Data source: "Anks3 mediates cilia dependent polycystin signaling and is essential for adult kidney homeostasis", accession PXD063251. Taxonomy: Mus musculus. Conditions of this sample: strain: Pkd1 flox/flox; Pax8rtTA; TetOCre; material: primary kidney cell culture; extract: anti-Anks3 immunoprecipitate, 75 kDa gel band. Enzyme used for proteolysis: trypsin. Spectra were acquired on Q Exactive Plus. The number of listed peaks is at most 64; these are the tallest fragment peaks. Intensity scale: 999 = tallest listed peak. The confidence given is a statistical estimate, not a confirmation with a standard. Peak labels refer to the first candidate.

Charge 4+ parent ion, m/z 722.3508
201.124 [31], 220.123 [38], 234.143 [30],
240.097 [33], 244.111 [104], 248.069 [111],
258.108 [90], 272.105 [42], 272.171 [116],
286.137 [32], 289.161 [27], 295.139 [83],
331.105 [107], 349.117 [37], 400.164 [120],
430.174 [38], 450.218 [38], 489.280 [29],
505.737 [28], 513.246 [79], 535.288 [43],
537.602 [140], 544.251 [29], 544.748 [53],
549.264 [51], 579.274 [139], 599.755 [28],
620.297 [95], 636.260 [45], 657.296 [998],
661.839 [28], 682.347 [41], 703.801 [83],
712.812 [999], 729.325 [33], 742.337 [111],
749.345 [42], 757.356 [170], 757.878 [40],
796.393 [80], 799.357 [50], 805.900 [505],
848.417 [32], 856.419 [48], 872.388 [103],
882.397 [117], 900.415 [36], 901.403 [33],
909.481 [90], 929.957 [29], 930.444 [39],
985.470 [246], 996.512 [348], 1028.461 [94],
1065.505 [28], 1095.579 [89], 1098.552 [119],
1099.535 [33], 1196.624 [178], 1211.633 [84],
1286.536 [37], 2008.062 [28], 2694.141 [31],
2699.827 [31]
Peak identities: y2+ +SK (234.14), y5+ +NNS (549.26), y6+ +A (620.30), y7+ +H (757.36), y8+ +D (872.39), y9+ +L (985.47), y10+ +L (1098.55), y11+ +L (1211.63), y14++ +PC[+71.0371]Q (805.90), y14+++ (537.60), y15++ +T (856.42), y16++ +F (929.96), b5+ (579.27), b6+ +Y (742.34), b7+ +G (799.36), b8+ +T (900.42), b9+ +Q (1028.46), b18++ (1065.51), y12-NH3++ (661.84), b8-H2O+ (882.40), b9-H2O++ (505.74), int PC[+71.0371]Q (400.16), int PC[+71.0371]QL (513.25)
Peptide candidates:
1. KYESAYGTQFTPC[+71.0371]QLLLDHANNSSK	likely
Neutral mass: 2885.374 Da